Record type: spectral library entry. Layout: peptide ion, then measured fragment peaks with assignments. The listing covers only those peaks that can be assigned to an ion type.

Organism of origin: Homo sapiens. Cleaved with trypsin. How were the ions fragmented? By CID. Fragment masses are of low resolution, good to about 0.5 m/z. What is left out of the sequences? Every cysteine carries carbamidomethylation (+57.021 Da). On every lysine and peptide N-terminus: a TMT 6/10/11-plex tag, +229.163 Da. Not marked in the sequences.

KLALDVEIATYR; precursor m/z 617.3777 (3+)
500.5;100 b5^2,851.4;25 y7,
386.4;23 b3^2,671.0;17 b8^2,
550.0;17 b6^2,748.1;15 b10-H2O^2,
706.6;13 b9^2,611.4;13 prec-H2O^3,
442.9;11 b4^2,852.4;10 y7 isotope,
492.3;10 y4-H2O,752.4;9 y6,
350.7;8 b2^2,966.4;8 y8,
1079.5;5 y9,510.3;5 y4,
967.4;3 y8 isotope,1080.5;3 y9 isotope,
753.3;3 y6 isotope
Posterior probability: 99%